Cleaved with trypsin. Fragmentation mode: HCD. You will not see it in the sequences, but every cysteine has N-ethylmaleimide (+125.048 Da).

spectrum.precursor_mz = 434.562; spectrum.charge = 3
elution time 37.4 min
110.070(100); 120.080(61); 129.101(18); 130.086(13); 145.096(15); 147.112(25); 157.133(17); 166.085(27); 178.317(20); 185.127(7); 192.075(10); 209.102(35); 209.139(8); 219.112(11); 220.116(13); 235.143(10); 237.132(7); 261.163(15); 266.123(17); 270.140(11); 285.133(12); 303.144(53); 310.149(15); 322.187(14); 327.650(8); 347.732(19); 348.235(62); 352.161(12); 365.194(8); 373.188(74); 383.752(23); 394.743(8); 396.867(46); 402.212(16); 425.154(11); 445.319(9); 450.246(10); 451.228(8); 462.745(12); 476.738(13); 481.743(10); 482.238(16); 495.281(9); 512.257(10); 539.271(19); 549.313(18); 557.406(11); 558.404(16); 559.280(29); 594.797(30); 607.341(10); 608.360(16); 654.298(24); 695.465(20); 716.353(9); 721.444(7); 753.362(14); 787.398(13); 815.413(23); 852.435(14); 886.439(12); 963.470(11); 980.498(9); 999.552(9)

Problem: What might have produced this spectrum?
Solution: IAHQVVDHVHF
Est. probability: 99%

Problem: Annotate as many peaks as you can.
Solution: [(110.070, "imm H"), (120.080, "imm F"), (157.133, "a2"), (166.085, "y1"), (185.127, "b2"), (209.102, "int. AH"), (209.139, "int. HV-CO"), (237.132, "int. HV"), (266.123, "int. HQ"), (270.140, "y4 2+"), (285.133, "y2-H2O"), (303.144, "y2"), (322.187, "b3"), (327.650, "y5 2+"), (352.161, "int. VDH"), (365.194, "int. HQV"), (373.188, "y9 3+"), (396.867, "y10 3+"), (402.212, "y3"), (450.246, "b4"), (451.228, "int. VVDH"), (481.743, "y8-H2O 2+"), (482.238, "y8-NH3 2+"), (539.271, "y4"), (549.313, "b5"), (559.280, "y9 2+"), (594.797, "y10 2+"), (654.298, "y5"), (753.362, "y6"), (852.435, "y7"), (963.470, "y8-NH3"), (980.498, "y8")]